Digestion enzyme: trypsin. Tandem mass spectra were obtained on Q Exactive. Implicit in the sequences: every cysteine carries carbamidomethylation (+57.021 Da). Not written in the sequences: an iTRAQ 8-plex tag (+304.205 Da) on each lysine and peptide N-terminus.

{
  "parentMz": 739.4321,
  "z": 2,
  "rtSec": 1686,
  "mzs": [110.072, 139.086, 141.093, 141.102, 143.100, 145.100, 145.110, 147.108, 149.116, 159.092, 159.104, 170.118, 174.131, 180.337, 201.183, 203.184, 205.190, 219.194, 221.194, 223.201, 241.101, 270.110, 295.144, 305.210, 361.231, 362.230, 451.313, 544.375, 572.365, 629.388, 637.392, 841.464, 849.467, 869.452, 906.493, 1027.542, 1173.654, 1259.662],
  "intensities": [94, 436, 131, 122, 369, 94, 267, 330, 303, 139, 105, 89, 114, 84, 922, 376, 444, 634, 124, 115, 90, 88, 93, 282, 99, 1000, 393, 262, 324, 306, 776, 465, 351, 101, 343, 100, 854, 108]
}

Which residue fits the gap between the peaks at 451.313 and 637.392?
Spacing 186.079 -> tryptophan (W), residue mass 186.079.

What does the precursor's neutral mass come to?
Result 1476.850 Da; calc: (m/z − 1.00728) × 2.

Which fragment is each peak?
159.092: immonium W, 305.210: intact tag, 362.230: b1, 451.313: y1, 544.375: a3, 572.365: b3, 629.388: b4, 637.392: y2, 841.464: b6, 849.467: y4, 906.493: y5, 1027.542: b7

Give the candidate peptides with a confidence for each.
GPLGPN(deam)WK
ID confidence: confident, 98%

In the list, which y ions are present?
y1, y2, y4 and y5.

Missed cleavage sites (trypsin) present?
There are none.